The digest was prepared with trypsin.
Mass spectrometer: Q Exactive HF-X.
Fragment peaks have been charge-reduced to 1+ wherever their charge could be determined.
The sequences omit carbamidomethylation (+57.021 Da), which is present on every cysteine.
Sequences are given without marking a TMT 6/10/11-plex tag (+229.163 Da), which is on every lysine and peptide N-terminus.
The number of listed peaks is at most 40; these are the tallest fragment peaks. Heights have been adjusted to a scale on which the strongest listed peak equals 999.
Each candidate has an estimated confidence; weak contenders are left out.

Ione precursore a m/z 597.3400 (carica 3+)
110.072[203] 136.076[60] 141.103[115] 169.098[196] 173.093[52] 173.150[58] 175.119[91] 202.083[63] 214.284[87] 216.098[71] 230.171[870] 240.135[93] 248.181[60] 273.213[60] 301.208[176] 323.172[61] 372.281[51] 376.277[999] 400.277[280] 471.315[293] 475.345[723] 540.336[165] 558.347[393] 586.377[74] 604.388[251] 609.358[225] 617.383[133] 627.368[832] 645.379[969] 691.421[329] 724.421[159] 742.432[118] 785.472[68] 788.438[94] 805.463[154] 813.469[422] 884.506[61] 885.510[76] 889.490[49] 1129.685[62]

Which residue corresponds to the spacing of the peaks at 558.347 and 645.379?
The peaks are 87.032 apart, matching serine (S) with residue mass 87.032.

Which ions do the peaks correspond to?
y1 = 376.277, y2 = 475.345, y3 = 604.388, y4 = 691.421, y5 = 805.463, b1 = 301.208, b2 = 400.277, b3 = 471.315, b4 = 558.347, b5 = 645.379, b6 = 742.432, b7 = 813.469, b8 = 884.506, y3-H2O = 586.377, y5-NH3 = 788.438, y6-NH3 = 889.490, b4-H2O = 540.336, b5-H2O = 627.368, b6-H2O = 724.421, a1 = 273.213, a2 = 372.281, a5 = 617.383, a7 = 785.472, int PA-CO = 141.103, int PA = 169.098, int AT = 173.093, int NS = 202.083, int TN = 216.098, int PAA = 240.135, intact tag = 230.171

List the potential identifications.
AVASSPAATNSEVK - 99%